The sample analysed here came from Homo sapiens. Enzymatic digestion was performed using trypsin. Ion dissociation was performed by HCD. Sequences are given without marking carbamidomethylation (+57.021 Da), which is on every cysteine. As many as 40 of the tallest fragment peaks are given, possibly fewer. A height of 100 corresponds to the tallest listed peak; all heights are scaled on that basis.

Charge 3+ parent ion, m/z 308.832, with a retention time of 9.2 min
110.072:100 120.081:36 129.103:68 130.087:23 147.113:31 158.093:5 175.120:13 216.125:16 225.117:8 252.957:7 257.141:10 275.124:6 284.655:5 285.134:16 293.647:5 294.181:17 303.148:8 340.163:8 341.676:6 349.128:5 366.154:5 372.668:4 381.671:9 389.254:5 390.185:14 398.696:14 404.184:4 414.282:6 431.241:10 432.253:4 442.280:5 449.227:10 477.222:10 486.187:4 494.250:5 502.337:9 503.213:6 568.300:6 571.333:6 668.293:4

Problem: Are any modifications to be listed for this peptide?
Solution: Nope.

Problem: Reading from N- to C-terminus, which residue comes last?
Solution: K, that is, lysine.

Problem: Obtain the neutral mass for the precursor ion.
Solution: Neutral mass = 3 × (m/z − 1.00728) = 923.474 Da.

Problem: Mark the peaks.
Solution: {"110.07": "imm. H", "120.08": "imm. F", "129.10": "y1-H2O", "130.09": "y1-NH3", "147.11": "y1", "216.13": "y3^2+", "257.14": "int. HF-CO", "275.12": "int. HH", "284.66": "y4^2+", "285.13": "int. HF", "294.18": "y2", "340.16": "b3-NH3", "341.68": "y5^2+", "366.15": "int. NNH", "390.19": "y6-NH3^2+", "398.70": "y6^2+", "431.24": "y3", "477.22": "b4-NH3", "494.25": "b4", "503.21": "int. NNHH", "568.30": "y4"}

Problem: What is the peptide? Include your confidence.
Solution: KNNHHFK - very strong

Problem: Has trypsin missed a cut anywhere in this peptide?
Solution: 1 missed: after K1.

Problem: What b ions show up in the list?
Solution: b4.

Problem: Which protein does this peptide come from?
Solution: Gamma-glutamyl hydrolase (GGH, Q92820), residues 281 to 287.